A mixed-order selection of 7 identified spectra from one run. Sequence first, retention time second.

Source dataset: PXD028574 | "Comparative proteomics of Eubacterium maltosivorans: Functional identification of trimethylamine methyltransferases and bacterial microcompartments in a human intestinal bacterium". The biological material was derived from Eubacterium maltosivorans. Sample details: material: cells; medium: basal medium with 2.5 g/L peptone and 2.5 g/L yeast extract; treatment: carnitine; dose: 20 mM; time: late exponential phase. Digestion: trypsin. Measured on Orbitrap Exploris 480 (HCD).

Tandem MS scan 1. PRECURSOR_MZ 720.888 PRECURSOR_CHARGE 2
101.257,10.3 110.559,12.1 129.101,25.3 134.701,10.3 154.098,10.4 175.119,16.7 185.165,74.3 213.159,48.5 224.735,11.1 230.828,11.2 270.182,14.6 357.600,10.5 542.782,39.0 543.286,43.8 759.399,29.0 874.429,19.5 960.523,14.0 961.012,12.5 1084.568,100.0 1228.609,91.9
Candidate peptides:
1. LVGSPLDNEIIDR, firm
Peak assignments: y1 at 175.119; a2 at 185.165; b2 at 213.159; b3 at 270.182; y9^2 at 542.782; y9^2 M+1 at 543.286; y6 at 759.399; y7 at 874.429; y9 at 1084.568; y11 at 1228.609
RT (min): 26.2

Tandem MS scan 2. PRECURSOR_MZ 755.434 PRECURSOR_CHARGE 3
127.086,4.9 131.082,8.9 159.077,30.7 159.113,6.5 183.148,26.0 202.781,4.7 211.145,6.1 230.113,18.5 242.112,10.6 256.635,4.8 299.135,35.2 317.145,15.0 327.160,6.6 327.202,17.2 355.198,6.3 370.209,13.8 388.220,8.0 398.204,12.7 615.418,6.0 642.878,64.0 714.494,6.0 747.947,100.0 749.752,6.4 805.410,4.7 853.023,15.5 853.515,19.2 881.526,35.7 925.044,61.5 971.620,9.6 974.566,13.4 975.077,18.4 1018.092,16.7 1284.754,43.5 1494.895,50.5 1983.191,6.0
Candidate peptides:
1. TGASVSGPIPLPTDKEVITILR, firm
Peak assignments: a2 at 131.082; b2 at 159.077; internal-PI-CO at 183.148; internal-PI at 211.145; b3 at 230.113; internal-SGP at 242.112; b4-H2O at 299.135; b4 at 317.145; internal-SGPI at 355.198; b5-H2O at 398.204; y5 at 615.418; y11^2 at 642.878; y6 at 714.494; y13^2 at 747.947; prec-NH3^3 at 749.752; y15^2 at 853.023; y16^2 at 881.526; y17^2 at 925.044; y8 at 971.620; y18^2 at 974.566; y18^2 M+1 at 975.077; y19^2 at 1018.092; y11 at 1284.754; y13 at 1494.895
RT (min): 35.9

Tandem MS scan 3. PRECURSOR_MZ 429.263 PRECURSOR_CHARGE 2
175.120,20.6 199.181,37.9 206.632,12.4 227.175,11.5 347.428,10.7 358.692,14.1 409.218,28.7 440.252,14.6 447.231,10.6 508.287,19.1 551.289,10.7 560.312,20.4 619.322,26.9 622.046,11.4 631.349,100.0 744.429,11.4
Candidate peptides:
1. IIAIANSR, firm
Peak assignments: y1 at 175.120; a2 at 199.181; b2 at 227.175; y4 at 447.231; y5 at 560.312; y6 at 631.349; y7 at 744.429
RT (min): 12.0

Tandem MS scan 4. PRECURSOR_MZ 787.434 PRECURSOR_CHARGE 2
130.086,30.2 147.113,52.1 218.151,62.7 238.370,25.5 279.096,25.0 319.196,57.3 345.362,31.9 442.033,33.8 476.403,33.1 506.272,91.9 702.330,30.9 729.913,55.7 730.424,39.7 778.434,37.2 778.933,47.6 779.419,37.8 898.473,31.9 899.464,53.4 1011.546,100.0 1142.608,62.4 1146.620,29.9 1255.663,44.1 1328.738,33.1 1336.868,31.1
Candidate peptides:
1. DRDITTPVLMLTAK, firm
Peak assignments: y1-NH3 at 130.086; y1 at 147.113; y2 at 218.151; y3 at 319.196; b9^2 at 506.272; b6 at 702.330; y13^2 at 729.913; prec-H2O^2 at 778.434; prec-NH3^2 at 778.933; b8 at 898.473; b9 at 1011.546; b10 at 1142.608; b11 at 1255.663
RT (min): 29.0

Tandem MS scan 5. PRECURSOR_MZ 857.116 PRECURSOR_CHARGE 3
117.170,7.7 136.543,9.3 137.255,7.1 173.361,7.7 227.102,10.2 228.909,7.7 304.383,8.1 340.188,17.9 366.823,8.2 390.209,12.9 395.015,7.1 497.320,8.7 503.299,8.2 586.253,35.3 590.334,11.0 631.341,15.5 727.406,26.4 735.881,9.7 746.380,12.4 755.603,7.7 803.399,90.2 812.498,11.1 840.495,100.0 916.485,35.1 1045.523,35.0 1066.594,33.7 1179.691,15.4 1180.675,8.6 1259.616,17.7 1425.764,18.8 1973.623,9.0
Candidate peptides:
1. RVLQTEIPELMDVEIGDQIQSR, firm
Peak assignments: internal-PE at 227.102; internal-EIP at 340.188; y3 at 390.209; b4 at 497.320; y4 at 503.299; internal-PELMD at 586.253; b10^2 at 590.334; y5 at 631.341; b6 at 727.406; y6 at 746.380; y7 at 803.399; a7 at 812.498; b7 at 840.495; y8 at 916.485; y9 at 1045.523; b9 at 1066.594; b10 at 1179.691; y11 at 1259.616; b12 at 1425.764
RT (min): 37.4

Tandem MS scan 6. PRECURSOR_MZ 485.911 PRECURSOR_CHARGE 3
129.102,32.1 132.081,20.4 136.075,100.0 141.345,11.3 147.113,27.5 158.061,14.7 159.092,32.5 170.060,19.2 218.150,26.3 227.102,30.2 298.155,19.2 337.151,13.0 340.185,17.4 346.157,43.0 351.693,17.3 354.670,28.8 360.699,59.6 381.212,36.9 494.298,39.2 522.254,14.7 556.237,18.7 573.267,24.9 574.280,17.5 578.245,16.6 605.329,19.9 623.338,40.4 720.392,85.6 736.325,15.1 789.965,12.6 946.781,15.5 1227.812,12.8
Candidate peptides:
1. WKEEYPELYAK, firm
Peak assignments: y1-H2O at 129.102; Y immonium at 136.075; y1 at 147.113; W immonium at 159.092; y2 at 218.150; internal-PE at 227.102; b2-NH3 at 298.155; internal-PEL at 340.185; y6-H2O^2 at 351.693; y6^2 at 360.699; y3 at 381.212; y4 at 494.298; b4-NH3 at 556.237; b4 at 573.267; y5-H2O at 605.329; y5 at 623.338; y6 at 720.392; b5 at 736.325
RT (min): 21.2

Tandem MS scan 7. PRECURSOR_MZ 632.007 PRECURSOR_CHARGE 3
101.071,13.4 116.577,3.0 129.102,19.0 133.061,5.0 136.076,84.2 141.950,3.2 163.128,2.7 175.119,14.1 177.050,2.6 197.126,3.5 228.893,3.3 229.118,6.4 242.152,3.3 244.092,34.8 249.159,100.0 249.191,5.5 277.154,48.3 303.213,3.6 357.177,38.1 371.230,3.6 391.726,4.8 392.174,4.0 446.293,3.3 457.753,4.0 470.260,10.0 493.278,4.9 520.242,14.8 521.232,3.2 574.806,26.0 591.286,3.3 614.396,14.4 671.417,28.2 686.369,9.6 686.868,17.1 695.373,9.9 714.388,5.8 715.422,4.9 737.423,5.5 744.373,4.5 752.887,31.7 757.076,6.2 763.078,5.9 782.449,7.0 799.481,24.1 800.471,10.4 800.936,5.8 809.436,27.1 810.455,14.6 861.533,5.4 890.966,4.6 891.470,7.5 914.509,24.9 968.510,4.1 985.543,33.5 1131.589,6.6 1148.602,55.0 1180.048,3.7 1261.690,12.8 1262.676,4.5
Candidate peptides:
1. LYIDQIYADQGPTLKR, firm
Peak assignments: Q immonium at 101.071; Y immonium at 136.076; y1 at 175.119; internal-ID at 229.118; internal-QI at 242.152; internal-DQ at 244.092; a2 at 249.159; b2 at 277.154; y2 at 303.213; internal-IDQ at 357.177; y7-NH3^2 at 391.726; y8^2 at 457.753; internal-IDQI at 470.260; y9^2 at 493.278; internal-YIDQ at 520.242; y10^2 at 574.806; y5 at 614.396; y6 at 671.417; y12-H2O^2 at 686.369; y12-NH3^2 at 686.868; y12^2 at 695.373; y13-NH3^2 at 744.373; y13^2 at 752.887; y7-NH3 at 782.449; y7 at 799.481; y14^2 at 809.436; y15^2 at 890.966; b7-H2O at 891.470; y8 at 914.509; y9-NH3 at 968.510; y9 at 985.543; y10-NH3 at 1131.589; y10 at 1148.602; y11 at 1261.690
RT (min): 27.0